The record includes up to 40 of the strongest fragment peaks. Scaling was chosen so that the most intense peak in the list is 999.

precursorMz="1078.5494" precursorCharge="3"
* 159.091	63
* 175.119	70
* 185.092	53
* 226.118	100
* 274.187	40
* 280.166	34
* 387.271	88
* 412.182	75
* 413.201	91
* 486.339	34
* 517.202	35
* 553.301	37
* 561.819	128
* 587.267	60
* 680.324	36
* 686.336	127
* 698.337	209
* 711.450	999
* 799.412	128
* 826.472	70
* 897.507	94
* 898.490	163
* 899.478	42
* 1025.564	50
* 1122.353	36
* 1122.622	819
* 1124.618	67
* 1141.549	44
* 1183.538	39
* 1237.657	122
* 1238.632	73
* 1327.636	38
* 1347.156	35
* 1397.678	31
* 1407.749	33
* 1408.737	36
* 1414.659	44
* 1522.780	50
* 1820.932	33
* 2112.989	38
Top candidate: KEEEAVLVGGEWSPSLDGLDPQADPQVLVR (confidence 0.99)
Mods: none | Elemental formula: C142H225N37O49 | Precursor error: +0.4 ppm | Backbone bonds with an ion: 18 of 29 | Observed mass: 3232.626 Da | Order not fixed by the main ion series: K1-A5, G9-W12, P14-L16, G18-L19, P25-Q26
Identified fragments:
* 175.119 = y1
* 274.187 = y2
* 387.271 = y3
* 486.339 = y4
* 711.450 = y6
* 826.472 = y7
* 897.507 = y8
* 1025.564 = y9
* 1122.622 = y10
* 561.819 = y10^2+
* 1237.657 = y11
* 1407.749 = y13
* 1522.780 = y14
* 587.267 = b5
* 686.336 = b6
* 799.412 = b7
* 898.490 = b8
* 1327.636 = b12
* 1414.659 = b13
* 553.301 = y10-NH3^2+
* 185.092 = b3-H2O^2+
* 1397.678 = b13-NH3
* 226.118 = internal-PQ
* 412.182 = internal-DPQA
* 413.201 = internal-PSLD
* 159.091 = Imm-W

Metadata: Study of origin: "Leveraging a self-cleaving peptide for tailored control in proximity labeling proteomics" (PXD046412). organism=Homo sapiens. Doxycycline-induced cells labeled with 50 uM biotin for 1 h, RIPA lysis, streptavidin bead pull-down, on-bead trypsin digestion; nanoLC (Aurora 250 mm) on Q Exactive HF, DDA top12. Proteins were cut into peptides with trypsin. MS/MS acquired on Q Exactive HF. The peak lists were processed by MaxQuant, which moves fragments of known charge to their 1+ m/z.